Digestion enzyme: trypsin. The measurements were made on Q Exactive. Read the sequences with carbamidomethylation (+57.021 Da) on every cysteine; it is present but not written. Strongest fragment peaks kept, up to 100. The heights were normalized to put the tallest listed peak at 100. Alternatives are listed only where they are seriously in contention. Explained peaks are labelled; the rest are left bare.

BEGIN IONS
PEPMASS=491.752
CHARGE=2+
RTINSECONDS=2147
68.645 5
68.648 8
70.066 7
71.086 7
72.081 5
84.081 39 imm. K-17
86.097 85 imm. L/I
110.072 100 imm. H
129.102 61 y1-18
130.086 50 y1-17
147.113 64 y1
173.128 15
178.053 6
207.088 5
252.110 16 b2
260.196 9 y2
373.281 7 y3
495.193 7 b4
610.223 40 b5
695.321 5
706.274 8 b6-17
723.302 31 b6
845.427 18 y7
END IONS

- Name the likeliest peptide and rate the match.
  #1 HNNEDLLK - 99%

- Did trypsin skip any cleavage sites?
  Count: 0.